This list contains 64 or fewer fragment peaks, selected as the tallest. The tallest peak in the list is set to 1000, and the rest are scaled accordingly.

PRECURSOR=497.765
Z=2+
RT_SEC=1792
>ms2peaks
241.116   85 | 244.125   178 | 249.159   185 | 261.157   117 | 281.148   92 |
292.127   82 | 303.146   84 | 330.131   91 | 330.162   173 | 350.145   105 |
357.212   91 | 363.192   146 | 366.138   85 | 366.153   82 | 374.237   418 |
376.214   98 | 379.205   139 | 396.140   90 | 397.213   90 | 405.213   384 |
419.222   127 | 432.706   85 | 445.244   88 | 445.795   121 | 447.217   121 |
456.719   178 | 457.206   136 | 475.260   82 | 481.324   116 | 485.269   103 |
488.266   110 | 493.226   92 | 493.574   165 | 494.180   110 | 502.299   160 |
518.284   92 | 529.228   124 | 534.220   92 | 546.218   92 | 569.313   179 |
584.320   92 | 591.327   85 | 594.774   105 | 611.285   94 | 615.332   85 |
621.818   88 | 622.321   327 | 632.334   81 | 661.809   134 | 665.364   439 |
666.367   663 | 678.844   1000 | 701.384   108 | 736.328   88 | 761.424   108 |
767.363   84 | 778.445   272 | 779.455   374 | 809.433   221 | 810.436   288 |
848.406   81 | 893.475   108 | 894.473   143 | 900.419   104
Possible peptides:
* TDLYQINK | confident
Chemical formula: C44H71N11O15
Calculated mass: 993.5131 Da
Explained intensity: 26%
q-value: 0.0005
Neutral mass: 993.515 Da
Residues the ladder does not order: none
Annotated peaks: 665.364: y(5) | 374.237: y(3) | 405.213: internal-LYQ | 778.445: y(6) | 244.125: y(2)-17 | 330.162: b(3) | 502.299: y(4) | 261.157: y(2) | 761.424: y(6)-17 | 893.475: y(7) | 485.269: y(4)-17 | 493.226: b(4) | 357.212: y(3)-17 | 848.406: b(7)

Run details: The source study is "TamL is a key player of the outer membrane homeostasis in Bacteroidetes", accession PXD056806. Species of origin: Flavobacterium johnsoniae. Recorded for this sample: medium: CYE medium. Enzyme used for proteolysis: trypsin. The peptides were measured on timsTOF Pro.